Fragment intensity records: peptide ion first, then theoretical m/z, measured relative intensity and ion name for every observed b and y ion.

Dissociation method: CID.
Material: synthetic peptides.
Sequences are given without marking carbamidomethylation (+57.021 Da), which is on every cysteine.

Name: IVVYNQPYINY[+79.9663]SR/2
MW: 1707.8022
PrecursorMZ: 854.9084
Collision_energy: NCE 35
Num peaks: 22
312.228 3 b3
475.292 2 b4
505.181 7 y3
560.745 1 y8²⁺
589.334 5 b5
617.766 5 y9²⁺
619.224 19 y4
699.298 21 y10²⁺
717.393 22 b6
732.308 7 y5
748.832 25 y11²⁺
798.366 1 y12²⁺
814.446 2 b7
895.371 3 y6
977.509 2 b8
992.424 100 y7
1090.593 8 b9
1204.636 2 b10
1234.525 17 y9
1397.589 9 y10
1447.666 2 b11
1496.657 3 y11

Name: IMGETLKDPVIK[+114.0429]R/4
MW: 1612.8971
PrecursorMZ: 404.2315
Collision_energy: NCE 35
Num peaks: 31
175.119 4 y1
209.132 2 y2²⁺
242.826 2 y5³⁺
245.132 11 b2
265.674 20 y3²⁺
363.735 93 y5²⁺
387.215 2 b7²⁺
395.243 5 y9³⁺
417.257 36 y2
421.248 2 y6²⁺
431.196 2 b4
438.258 3 y10³⁺
444.728 64 b8²⁺
457.265 43 y11³⁺
480.602 2 b12³⁺
485.296 8 y7²⁺
493.255 37 b9²⁺
500.945 100 y12³⁺
530.341 55 y3
532.244 5 b5
541.838 2 y8²⁺
542.789 30 b10²⁺
592.362 5 y9²⁺
599.331 3 b11²⁺
629.409 1 y4
645.328 6 b6
656.883 2 y10²⁺
685.394 4 y11²⁺
841.489 1 y6
888.450 3 b8
985.502 1 b9

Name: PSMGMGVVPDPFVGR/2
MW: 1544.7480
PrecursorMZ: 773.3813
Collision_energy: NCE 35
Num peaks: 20
316.133 1 b3
373.154 2 b4
443.743 2 y8²⁺
504.194 6 b5
561.216 4 b6
575.330 100 y5
660.284 29 b7
681.339 4 y13²⁺
690.357 2 y6
759.353 45 b8
787.410 75 y7
856.406 1 b9
886.478 59 y8
971.432 39 b10
985.547 10 y9
1042.568 32 y10
1173.609 5 y11
1230.630 9 y12
1314.622 4 b13
1361.670 1 y13

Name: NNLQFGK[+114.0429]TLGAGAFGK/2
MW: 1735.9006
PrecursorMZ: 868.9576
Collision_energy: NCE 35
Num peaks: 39
342.177 33 b3
351.203 19 y3
360.706 1 y8²⁺
422.240 7 y4
470.236 13 b4
479.261 39 y5
509.259 23 b8²⁺
532.298 4 y10²⁺
550.298 18 y6
560.809 3 y11²⁺
565.801 7 b9²⁺
594.312 2 b10²⁺
607.320 78 y7
617.304 21 b5
629.831 6 b11²⁺
634.343 8 y12²⁺
658.341 4 b12²⁺
674.326 4 b6
698.373 10 y13²⁺
720.404 45 y8
754.915 63 y14²⁺
767.394 4 b14²⁺
795.905 5 b15²⁺
811.936 83 y15²⁺
821.452 83 y9
916.464 23 b7
1017.511 14 b8
1063.589 24 y10
1120.611 95 y11
1130.595 26 b9
1187.617 5 b10
1258.654 18 b11
1267.679 100 y12
1315.675 4 b12
1386.712 11 b13
1395.738 28 y13
1508.822 3 y14
1533.781 15 b14
1590.802 4 b15

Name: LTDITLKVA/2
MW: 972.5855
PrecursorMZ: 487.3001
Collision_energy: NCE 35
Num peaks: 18
189.123 27 y2
215.139 27 b2
215.655 3 y4²⁺
317.218 22 y3
330.166 18 b3
380.234 2 y7²⁺
393.242 14 b7²⁺
430.302 33 y4
442.776 100 b8²⁺
443.250 51 b4
531.350 67 y5
544.298 15 b5
644.434 20 y6
657.382 36 b6
759.461 89 y7
785.477 61 b7
860.509 9 y8
884.545 33 b8

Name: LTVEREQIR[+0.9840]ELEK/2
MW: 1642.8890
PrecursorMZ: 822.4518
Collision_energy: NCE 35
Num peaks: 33
276.155 16 y2
314.207 4 b3
389.239 25 y3
394.729 5 y6²⁺
428.730 2 b7²⁺
443.250 37 b4
458.759 1 y7²⁺
485.272 7 b8²⁺
518.282 20 y4
523.280 15 y8²⁺
563.814 19 b9²⁺
599.351 18 b5
601.330 22 y9²⁺
628.336 27 b10²⁺
665.852 34 y10²⁺
675.367 44 y5
684.878 33 b11²⁺
715.386 52 y11²⁺
728.394 100 b6
749.399 45 b12²⁺
765.910 40 y12²⁺
788.451 32 y6
856.452 6 b7
916.510 29 y7
969.536 7 b8
1045.552 93 y8
1126.621 18 b9
1201.654 19 y9
1255.664 49 b10
1330.696 8 y10
1368.748 68 b11
1429.765 3 y11
1497.791 57 b12

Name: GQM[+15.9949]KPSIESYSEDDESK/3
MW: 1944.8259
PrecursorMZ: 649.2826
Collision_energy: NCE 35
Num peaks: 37
186.087 2 b2
234.145 4 y2
323.155 1 b6²⁺
333.123 4 b3
361.646 2 y6²⁺
363.187 4 y3
379.697 7 b7²⁺
405.162 4 y7²⁺
444.218 22 b8²⁺
461.218 9 b4
478.214 12 y4
486.693 13 y8²⁺
487.734 17 b9²⁺
530.209 11 y9²⁺
558.270 3 b5
569.266 24 b10²⁺
593.241 24 y5
594.731 11 y10²⁺
612.782 20 b11²⁺
677.303 16 b12²⁺
694.789 3 y12²⁺
722.284 33 y6
734.817 6 b13²⁺
743.315 7 y13²⁺
758.387 15 b7
792.330 7 b14²⁺
807.362 10 y14²⁺
809.316 100 y7
856.851 9 b15²⁺
880.880 34 y15²⁺
887.429 19 b8
900.367 9 b16²⁺
972.379 20 y8
974.461 10 b9
1059.411 23 y9
1137.525 2 b10
1188.454 4 y10

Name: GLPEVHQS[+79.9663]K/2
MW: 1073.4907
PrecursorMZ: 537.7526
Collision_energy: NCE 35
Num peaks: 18
171.113 2 b2
268.166 1 b3
314.111 1 y2
381.201 5 b7²⁺
397.208 4 b4
404.173 100 y6²⁺
442.170 2 y3
452.700 100 y7²⁺
464.700 2 b8²⁺
496.277 3 b5
509.242 2 y8²⁺
579.229 4 y4
633.336 3 b6
678.297 3 y5
761.394 2 b7
807.340 3 y6
904.392 9 y7
928.392 1 b8

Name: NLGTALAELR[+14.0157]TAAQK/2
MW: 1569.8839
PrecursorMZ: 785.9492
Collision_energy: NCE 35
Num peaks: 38
228.134 4 b2
275.171 4 y2
285.156 3 b3
346.208 13 y3
386.203 6 b4
401.251 2 y7²⁺
417.246 6 y4
457.241 6 b5
465.772 2 y8²⁺
501.291 3 y9²⁺
518.293 17 y5
527.306 5 b10²⁺
557.833 9 y10²⁺
570.325 8 b6
577.830 3 b11²⁺
593.351 18 y11²⁺
613.349 7 b12²⁺
641.362 7 b7
643.875 21 y12²⁺
648.867 10 b13²⁺
672.386 100 y13²⁺
688.410 31 y6
712.896 16 b14²⁺
728.928 24 y14²⁺
770.404 14 b8
801.494 46 y7
883.488 4 b9
930.537 48 y8
1001.574 93 y9
1053.605 22 b10
1114.658 50 y10
1154.653 9 b11
1185.695 29 y11
1225.690 34 b12
1286.743 8 y12
1296.727 43 b13
1343.764 22 y13
1424.786 22 b14